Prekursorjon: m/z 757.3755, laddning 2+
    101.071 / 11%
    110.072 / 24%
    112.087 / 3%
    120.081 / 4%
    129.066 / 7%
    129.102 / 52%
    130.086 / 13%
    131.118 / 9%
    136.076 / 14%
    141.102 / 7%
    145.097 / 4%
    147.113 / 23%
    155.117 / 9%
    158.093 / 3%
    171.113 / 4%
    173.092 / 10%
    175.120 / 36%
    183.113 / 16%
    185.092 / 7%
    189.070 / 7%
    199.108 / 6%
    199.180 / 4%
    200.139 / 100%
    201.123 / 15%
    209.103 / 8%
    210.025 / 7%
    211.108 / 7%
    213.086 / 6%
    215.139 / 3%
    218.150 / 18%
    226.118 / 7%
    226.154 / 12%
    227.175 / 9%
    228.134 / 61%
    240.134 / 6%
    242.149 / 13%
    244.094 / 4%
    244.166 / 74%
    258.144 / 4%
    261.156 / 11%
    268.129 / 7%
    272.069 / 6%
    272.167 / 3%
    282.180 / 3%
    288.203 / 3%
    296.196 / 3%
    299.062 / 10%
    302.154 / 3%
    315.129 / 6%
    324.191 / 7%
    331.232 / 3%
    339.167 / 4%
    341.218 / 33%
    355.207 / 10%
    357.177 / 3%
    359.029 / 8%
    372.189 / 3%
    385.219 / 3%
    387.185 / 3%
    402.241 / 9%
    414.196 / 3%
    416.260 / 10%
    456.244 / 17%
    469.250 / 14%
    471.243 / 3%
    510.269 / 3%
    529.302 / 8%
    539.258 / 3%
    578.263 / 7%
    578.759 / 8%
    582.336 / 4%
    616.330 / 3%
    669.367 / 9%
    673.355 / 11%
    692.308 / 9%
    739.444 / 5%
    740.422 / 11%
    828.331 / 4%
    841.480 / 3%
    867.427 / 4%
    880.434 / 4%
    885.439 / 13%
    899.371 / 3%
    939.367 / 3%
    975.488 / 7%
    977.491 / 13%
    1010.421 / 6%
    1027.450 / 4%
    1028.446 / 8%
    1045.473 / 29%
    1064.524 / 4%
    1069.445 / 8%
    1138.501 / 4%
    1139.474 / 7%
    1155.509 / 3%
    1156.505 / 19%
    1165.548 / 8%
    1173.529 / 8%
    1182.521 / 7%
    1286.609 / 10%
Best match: NLLQC(+57.02)ESSLNHAK 99%
Mods: carbamidomethylation on C5 | Theoretical neutral mass: 1512.7355 Da | Explained intensity: 50% | Source protein: Centrosome-associated protein ALMS1 (ALMS1, Q8TCU4) | Residues: 2485-2497 | Measured neutral mass: 1512.736 Da | Order not fixed by the main ion series: N1-L2, E6-S7
Peaks accounted for: {"101.071": "immonium Q", "110.072": "immonium H", "129.102": "y1-H2O", "130.086": "y1-NH3", "147.113": "y1", "199.180": "int(LL-CO)", "200.139": "a2", "201.123": "y2-NH3", "209.103": "int(HA)", "211.108": "b2-NH3", "218.150": "y2", "227.175": "int(LL)", "228.134": "b2", "242.149": "int(LQ)", "324.191": "b3-NH3", "341.218": "b3", "355.207": "y3", "469.250": "y4", "578.263": "y10-H2O++", "578.759": "y10-NH3++", "582.336": "y5", "669.367": "y6", "867.427": "y8-H2O", "885.439": "y8", "1028.446": "y9-NH3", "1045.473": "y9", "1156.505": "y10-NH3", "1173.529": "y10", "1286.609": "y11"}

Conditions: Sample source (organism): Homo sapiens. The study identifies the protein content of purified human centrosomes. Two independently prepared centrosome fractions were analysed by nanoLC-MS/MS and their protein contents compared. The protease used was trypsin. Fragment ions were generated by HCD.